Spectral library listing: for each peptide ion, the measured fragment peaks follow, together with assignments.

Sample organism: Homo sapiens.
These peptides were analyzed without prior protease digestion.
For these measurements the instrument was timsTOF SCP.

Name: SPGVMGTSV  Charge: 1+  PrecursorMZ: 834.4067
816.391   999 (parent-18)
472.224   639 (b5)
529.246   623 (b6)
630.291   601 (b7)
494.227   540 (y5)
549.267   519
699.317   384 (b8-18)
341.184   348 (b4)
612.282   338 (b7-18)
798.382   268
650.321   239 (y7)
747.375   228 (y8)
450.199   222
717.323   194 (b8)
313.191   159 (a4)
386.203   150
476.217   150 (y5-18)
444.233   148 (a5)
432.192   136
454.217   119 (b5-18)
242.119   115 (b3)
594.281   105
806.438   102
586.265   93
379.165   92
602.295   87 (a7)
718.344   83
511.235   79 (b6-18)
361.188   78
501.248   74 (a6)
525.254   73
428.181   70
729.378   64 (y8-18)
672.312   63
682.305   63
593.302   59 (y6)
306.170   57 (y3)
442.212   56 (int. PGVMG)
418.215   56
521.268   55
737.446   54
770.378   52
689.326   52 (a8)
359.140   51
737.293   50
528.249   48
254.151   46 (int. PGV)
300.177   44
437.188   44
623.381   43
584.295   42
543.258   42 (int. PGVMGT)
539.279   40
334.184   40
647.336   39
626.347   39
568.251   37
363.187   37 (y4)
575.285   36 (y6-18)
345.168   35 (y4-18)
632.305   35 (y7-18)
523.236   34
459.159   34
286.174   34
Posterior probability: 0.99

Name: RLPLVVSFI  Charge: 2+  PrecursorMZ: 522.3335
1043.600   999
765.501   998 (b7)
747.490   819 (b7-18)
678.470   699 (b6)
579.398   604 (b5)
1044.566   367
912.572   355 (b8)
480.332   205 (b4)
894.558   163 (b8-18)
279.173   137 (y2)
650.477   110 (a6)
844.455   108
684.444   91
587.405   91
1027.540   77
339.740   65 (b6(2+))
1025.642   61
551.405   55 (a5)
618.344   53
500.727   46
884.575   45 (a8)
571.394   41
774.441   41
1045.166   38
456.684   37
737.515   37 (a7)
1200.664   36
465.274   36 (y4)
581.401   34
735.485   34
270.201   33
366.204   32 (y3)
585.371   31
235.111   30 (int. SF)
795.506   29
499.784   25
749.378   24
443.246   24
844.552   23
492.696   23
929.542   23
459.967   23
456.797   22 (b8(2+))
514.775   21
374.750   21
451.744   21
561.278   21
913.188   20
730.465   20
557.281   20
794.345   19
407.261   19
820.428   18
594.115   18
652.347   18
513.764   18
455.240   18
306.185   17
559.301   17
411.685   17
397.256   17
1001.392   16
349.199   16
1181.534   16
Posterior probability: 0.99

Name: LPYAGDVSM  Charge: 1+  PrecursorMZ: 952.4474
716.361   999 (b7)
617.293   643 (b6)
688.369   560 (a7)
726.315   369
504.211   367 (int. PYAGD)
803.398   361 (b8)
540.218   336
839.375   312 (y8)
445.249   299 (b4)
432.263   197
603.277   195 (int. PYAGDV)
579.243   165 (y6)
785.388   124 (b8-18)
599.280   101 (b6-18)
840.358   98
502.265   83 (b5)
332.166   78 (int. PYA)
575.281   73
629.261   71
934.437   68 (parent-18)
374.214   68 (b3)
343.163   67 (int. AGDV)
458.210   65
908.404   63
775.416   56
356.204   56
417.251   53 (a4)
660.348   52
585.269   51
505.138   51
572.294   50
518.324   48
544.278   48
690.310   47
672.300   41
430.204   38
742.310   38 (y7)
408.166   38
494.192   38
486.199   36
422.287   36
773.385   34
417.184   33
643.307   33
507.229   33
341.146   32
657.235   32
551.170   32
715.385   30
594.240   30
890.365   30
533.286   30
670.346   30
341.222   29
855.515   29
571.291   28
765.380   28
872.390   28
491.202   28
785.700   27
698.284   27
822.358   27
441.191   26
389.179   26 (int. PYAG)
Posterior probability: 0.99